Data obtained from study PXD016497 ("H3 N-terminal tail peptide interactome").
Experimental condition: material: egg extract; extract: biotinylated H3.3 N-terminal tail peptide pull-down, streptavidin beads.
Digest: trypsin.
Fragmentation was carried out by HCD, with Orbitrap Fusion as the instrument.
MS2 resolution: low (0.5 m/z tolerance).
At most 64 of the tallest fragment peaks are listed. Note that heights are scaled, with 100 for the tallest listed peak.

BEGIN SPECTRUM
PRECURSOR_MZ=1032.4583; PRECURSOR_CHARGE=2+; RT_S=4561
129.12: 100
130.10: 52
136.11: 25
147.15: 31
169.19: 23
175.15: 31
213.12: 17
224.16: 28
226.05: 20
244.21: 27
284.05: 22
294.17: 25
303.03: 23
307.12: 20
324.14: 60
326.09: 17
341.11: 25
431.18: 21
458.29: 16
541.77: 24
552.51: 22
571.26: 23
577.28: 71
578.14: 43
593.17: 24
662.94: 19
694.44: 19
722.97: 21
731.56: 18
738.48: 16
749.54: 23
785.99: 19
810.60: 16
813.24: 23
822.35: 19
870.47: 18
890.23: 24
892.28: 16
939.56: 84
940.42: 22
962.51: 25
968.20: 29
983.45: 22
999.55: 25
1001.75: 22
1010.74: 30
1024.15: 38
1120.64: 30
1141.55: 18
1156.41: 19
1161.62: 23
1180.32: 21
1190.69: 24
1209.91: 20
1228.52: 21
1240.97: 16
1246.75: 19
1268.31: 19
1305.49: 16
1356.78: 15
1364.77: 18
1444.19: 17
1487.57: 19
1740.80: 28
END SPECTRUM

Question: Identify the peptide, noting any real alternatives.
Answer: {"WHGDNMLEASTNMPWFK": "99%"}

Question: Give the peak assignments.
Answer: y(1)-H2O = 129.12 | y(16)++ = 939.56 | y(4) = 577.28 | b(2) = 324.14 | y(1) = 147.15 | y(15) = 1740.80 | y(2) = 294.17 | b(5)-NH3 = 593.17 | b(10)++ = 571.26 | b(8) = 983.45 | b(2)-NH3 = 307.12 | y(6) = 822.35 | b(13) = 1487.57 | b(10) = 1141.55

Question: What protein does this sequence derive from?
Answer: Elongation factor 1-alpha, oocyte form (eef1ao, P17507), residues 196 to 212; the same sequence is also encoded elsewhere (other genes: 2).

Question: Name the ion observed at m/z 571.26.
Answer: You are looking at b(10)++ at m/z 571.26, which corresponds to the first 10 residues (WHGDNMLEAS), charge 2+.

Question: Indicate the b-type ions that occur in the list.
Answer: b2, b8, b10 and b13.